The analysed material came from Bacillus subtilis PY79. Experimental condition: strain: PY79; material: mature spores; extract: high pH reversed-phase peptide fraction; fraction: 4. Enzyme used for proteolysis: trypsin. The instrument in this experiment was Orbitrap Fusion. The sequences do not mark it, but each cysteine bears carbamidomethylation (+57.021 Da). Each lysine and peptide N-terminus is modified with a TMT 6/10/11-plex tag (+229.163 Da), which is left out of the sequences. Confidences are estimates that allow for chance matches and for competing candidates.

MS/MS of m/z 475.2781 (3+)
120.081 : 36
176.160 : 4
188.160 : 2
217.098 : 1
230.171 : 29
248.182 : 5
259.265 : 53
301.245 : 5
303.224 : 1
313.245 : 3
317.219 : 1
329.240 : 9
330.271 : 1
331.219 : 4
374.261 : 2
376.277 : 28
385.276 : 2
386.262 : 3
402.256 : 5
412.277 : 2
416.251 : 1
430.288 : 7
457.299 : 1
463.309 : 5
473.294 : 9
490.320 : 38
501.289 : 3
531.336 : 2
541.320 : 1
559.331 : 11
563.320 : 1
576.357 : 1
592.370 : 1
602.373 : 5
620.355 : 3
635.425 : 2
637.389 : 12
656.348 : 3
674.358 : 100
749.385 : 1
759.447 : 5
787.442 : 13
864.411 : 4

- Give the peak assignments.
  imm F = 120.081 | whole tag = 230.171 | a1 = 301.245 | b1 = 329.240 | y1 = 376.277 | b2-18 = 412.277 | b2 = 430.288 | y2-17 = 473.294 | y2 = 490.320 | a3 = 531.336 | b3-18 = 541.320 | b3 = 559.331 | y3 = 637.389 | b4-18 = 656.348 | b4 = 674.358 | a5 = 759.447 | b5 = 787.442

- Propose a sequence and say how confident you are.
  VTEDLFNK, 99%

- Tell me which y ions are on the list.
  y1, y2 and y3.

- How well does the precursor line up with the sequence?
  The deviation from the calculated m/z of 475.2781 is 0.0 ppm.

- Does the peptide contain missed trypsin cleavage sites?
  The peptide contains none.